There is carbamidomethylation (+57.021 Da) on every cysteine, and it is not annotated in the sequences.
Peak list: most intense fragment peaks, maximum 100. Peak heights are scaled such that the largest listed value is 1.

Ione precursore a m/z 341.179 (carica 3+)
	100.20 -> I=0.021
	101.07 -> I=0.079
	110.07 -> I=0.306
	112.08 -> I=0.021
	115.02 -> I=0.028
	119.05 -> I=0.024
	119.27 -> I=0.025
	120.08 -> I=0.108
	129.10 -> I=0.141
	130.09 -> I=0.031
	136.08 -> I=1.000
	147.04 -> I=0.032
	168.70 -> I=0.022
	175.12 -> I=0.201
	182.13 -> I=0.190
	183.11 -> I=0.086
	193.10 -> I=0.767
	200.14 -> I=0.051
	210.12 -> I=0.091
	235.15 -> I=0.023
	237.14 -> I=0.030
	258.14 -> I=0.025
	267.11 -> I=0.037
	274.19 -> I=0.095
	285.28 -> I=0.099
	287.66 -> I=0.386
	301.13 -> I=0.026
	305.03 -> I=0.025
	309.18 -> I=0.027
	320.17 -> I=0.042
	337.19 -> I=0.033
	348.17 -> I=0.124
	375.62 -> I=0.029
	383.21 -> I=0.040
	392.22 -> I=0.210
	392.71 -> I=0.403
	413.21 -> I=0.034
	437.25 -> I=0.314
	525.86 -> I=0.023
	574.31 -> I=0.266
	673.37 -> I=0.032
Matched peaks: 175.12 is y1 +R, 274.19 is y2 +V, 437.25 is y3 +Y, 574.31 is y4 +H, 287.66 is y4^2+, 673.37 is y5 +V, 337.19 is y5^2+, 392.71 is y6-17^2+, 193.10 is a2, 237.14 is int VH, 301.13 is int HY, 101.07 is imm. Q, 110.07 is imm. H, 136.08 is imm. Y
Candidate: GYQVHYVR
Reliability: 98%
Modifications: none; Formula: C47H68N14O12; Bonds covered: 5 of 7; Measured neutral mass: 1020.515 Da; Order taken from the database: G1-Q3

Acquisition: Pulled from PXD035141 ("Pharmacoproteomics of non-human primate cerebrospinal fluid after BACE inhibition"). Material from Macaca mulatta was analysed. Sample details: material: cerebrospinal fluid. Protease used: trypsin. Instrument: Q Exactive; fragmentation: HCD.